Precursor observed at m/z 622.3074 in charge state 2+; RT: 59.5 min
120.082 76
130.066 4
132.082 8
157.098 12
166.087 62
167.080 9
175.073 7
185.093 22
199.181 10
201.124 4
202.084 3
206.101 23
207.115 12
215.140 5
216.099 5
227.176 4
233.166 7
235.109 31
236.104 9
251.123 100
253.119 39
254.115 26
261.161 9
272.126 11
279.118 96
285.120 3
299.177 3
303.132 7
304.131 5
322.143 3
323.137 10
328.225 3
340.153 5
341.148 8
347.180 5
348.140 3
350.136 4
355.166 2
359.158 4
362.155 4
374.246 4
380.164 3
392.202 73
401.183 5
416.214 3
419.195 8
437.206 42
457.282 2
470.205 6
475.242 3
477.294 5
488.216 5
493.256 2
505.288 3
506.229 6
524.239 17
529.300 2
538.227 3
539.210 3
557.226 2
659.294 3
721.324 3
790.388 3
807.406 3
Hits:
1. MFLITNSPSSF, 0.99
Modifications: none
Elemental formula: C57H86N12O17S
Calculated mass: 1242.5955 Da
Mass error: +3.8 ppm
Cleavages seen: 8 of 10
Order not shown by the fragments: M1-F2, T5-N6
Annotation: {"120.082": "immonium F", "157.098": "internal SP-28", "166.087": "y1", "175.073": "internal SS", "185.093": "internal SP", "199.181": "internal LI-28", "202.084": "internal NS", "215.140": "internal IT", "216.099": "internal TN", "227.176": "internal LI", "233.166": "internal FL-28", "235.109": "y2-18", "251.123": "a2", "253.119": "y2", "254.115": "internal SPS-18", "261.161": "internal FL", "272.126": "internal SPS", "279.118": "b2", "285.120": "internal TNS-18", "303.132": "internal TNS", "322.143": "y3-18", "328.225": "internal LIT", "340.153": "y3", "359.158": "internal SPSS", "374.246": "internal FLI", "392.202": "b3", "416.214": "internal ITNS", "419.195": "y4-18", "437.206": "y4", "477.294": "a4", "505.288": "b4", "506.229": "y5-18", "524.239": "y5", "721.324": "y7-18", "790.388": "b7-17", "807.406": "b7"}

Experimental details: The sample was obtained from Homo sapiens. Which fragmentation method? HCD.